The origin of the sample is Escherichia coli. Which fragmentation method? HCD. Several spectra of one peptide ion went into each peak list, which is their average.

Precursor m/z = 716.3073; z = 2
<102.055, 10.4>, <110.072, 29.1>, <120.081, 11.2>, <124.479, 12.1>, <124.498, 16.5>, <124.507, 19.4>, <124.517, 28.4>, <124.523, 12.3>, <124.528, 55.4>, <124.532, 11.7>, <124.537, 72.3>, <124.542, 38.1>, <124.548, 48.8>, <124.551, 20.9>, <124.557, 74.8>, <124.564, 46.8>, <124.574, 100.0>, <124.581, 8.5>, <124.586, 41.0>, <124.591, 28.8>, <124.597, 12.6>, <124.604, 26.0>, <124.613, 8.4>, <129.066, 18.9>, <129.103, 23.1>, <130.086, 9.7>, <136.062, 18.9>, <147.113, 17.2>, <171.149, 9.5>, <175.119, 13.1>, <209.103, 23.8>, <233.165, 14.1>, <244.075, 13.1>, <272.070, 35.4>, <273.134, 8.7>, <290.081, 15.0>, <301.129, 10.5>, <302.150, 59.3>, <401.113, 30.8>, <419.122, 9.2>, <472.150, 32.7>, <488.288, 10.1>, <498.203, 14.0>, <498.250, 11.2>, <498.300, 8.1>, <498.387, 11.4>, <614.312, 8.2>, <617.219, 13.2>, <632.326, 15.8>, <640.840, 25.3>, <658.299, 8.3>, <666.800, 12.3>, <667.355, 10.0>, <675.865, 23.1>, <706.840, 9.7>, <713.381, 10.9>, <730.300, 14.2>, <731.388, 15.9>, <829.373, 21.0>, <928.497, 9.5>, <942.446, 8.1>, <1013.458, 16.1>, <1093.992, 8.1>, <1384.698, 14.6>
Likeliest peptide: EC(cam)EAIVLTDS(ph)SK 40%; alternatively EC(cam)EAIVLTDSS(ph)K 35%; alternatively EC(cam)EAIVLT(ph)DSSK 25%
The doubt is over which residue is modified.
From protein: Uncharacterized HTH-type transcriptional regulator YciT (yciT, P76034)
Species: Escherichia coli
Peak identities (top candidate): y1 = 147.11, y5 = 617.22, y6 = 730.30, y7 = 829.37, y8 = 942.45, b2 = 290.08, b3 = 419.12, y1-H2O = 129.10, y1-NH3 = 130.09, y6-H3PO4 = 632.33, y7-H3PO4 = 731.39, y9-H2O^2+ = 498.25, b2-H2O = 272.07, b3-H2O = 401.11, b4-H2O = 472.15, a1 = 102.06